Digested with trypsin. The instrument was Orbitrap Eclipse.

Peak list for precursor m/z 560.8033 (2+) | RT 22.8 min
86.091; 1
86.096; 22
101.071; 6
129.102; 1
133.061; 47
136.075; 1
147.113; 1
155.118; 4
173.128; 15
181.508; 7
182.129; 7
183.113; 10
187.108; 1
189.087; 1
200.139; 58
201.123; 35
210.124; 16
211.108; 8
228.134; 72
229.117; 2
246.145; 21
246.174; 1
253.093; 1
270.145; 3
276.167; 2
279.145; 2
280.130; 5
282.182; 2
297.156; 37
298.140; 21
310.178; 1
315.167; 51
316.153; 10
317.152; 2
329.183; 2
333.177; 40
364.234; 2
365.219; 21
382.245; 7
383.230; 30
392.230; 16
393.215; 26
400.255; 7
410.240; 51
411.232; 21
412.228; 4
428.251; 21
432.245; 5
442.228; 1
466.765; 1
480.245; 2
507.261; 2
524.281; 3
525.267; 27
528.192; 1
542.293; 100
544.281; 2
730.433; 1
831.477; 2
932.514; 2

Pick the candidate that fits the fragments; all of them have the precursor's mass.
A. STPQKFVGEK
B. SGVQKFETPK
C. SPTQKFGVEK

A.

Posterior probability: 0.90
Peaks accounted for: 101.071 = immonium Q | 129.102 = y1-H2O | 147.113 = y1 | 189.087 = b2 | 315.167 = y3-H2O | 316.153 = y3-NH3 | 333.177 = y3 | 432.245 = y4 | 466.765 = y8++ | 524.281 = b5-H2O | 525.267 = b5-NH3 | 542.293 = b5 | 932.514 = y8